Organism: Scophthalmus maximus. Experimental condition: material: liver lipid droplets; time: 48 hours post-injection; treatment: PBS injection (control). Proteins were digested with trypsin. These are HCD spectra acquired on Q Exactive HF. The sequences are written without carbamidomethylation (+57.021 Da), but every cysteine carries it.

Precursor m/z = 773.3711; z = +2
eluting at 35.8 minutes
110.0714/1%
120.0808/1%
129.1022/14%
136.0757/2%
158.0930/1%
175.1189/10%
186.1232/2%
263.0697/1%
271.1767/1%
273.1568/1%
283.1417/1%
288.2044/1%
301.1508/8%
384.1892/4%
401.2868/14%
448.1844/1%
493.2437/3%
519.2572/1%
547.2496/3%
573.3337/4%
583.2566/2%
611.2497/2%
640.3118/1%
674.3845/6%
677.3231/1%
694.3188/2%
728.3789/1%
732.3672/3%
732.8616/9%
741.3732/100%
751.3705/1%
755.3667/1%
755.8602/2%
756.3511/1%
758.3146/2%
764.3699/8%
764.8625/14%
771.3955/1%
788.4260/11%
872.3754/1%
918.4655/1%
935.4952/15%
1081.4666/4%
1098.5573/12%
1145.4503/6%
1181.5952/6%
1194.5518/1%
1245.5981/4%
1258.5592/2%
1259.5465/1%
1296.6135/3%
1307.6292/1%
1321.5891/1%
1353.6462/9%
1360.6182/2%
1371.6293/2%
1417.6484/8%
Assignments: [(120.08, "F immonium"), (136.08, "Y immonium"), (158.09, "y1-NH3"), (175.12, "y1"), (186.12, "b2"), (263.07, "internal DM(+15.99)"), (271.18, "y2-NH3"), (273.16, "a3"), (283.14, "b3-H2O"), (288.20, "y2"), (301.15, "b3"), (384.19, "b4-CH4SO"), (401.29, "y3"), (448.18, "b4"), (547.25, "b5-CH4SO"), (573.33, "y5"), (583.26, "a5"), (611.25, "b5"), (674.38, "y6"), (677.32, "b12-H2O(2+)"), (694.32, "b6-CH4SO"), (741.37, "parent-CH4SO(2+)"), (758.31, "b6"), (764.37, "parent-H2O(2+)"), (764.86, "parent-NH3(2+)"), (771.40, "y7-NH3"), (788.43, "y7"), (872.38, "b7"), (918.47, "y8-NH3"), (935.50, "y8"), (1098.56, "y9"), (1145.45, "b10"), (1181.60, "y10-CH4SO"), (1245.60, "y10"), (1258.56, "b11"), (1296.61, "y11-CH4SO"), (1307.63, "b12-CH4SO"), (1353.65, "y12-CH4SO"), (1360.62, "y11"), (1371.63, "b12"), (1417.65, "y12")]
Proposed sequence: KGDM(+15.99)YFNTGDLLR - secure
Mods: oxidation on M4
Elemental formula: C67H104N18O22S
Calculated monoisotopic mass: 1544.7293 Da
Precursor mass error: -1.1 ppm
Neutral mass: 1544.728 Da
Order not fixed by the main ion series: G9-D10